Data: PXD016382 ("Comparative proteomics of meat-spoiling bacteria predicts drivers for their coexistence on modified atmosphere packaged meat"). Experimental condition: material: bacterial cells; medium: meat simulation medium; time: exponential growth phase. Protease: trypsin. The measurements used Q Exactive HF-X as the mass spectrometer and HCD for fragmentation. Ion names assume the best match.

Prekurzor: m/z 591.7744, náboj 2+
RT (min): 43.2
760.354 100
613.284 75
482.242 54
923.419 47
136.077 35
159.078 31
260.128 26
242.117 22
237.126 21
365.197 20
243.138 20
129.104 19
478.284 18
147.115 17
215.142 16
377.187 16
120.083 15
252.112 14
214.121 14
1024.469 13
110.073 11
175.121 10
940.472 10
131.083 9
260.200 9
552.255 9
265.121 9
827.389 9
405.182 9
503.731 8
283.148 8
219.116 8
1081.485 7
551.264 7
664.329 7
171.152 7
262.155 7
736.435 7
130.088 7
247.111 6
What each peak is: F immonium (120.083); a2 (131.083); Y immonium (136.077); b2 (159.078); y1 (175.121); int(TY-28) (237.126); b3-18 (242.117); int(TY-18) (247.111); b3 (260.128); y2 (262.155); int(TY) (265.121); b4-18 (405.182); y4 (482.242); y8-18^2 (503.731); b5-18 (552.255); y5 (613.284); y6 (760.354); y7 (923.419); y8 (1024.469); y9 (1081.485)
Best hit: TGTYFMGYSR (0.99)
Molecular formula: C53H75N13O16S | Bond coverage: 8 of 9 | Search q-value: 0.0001 | Precursor neutral mass: 1181.534 Da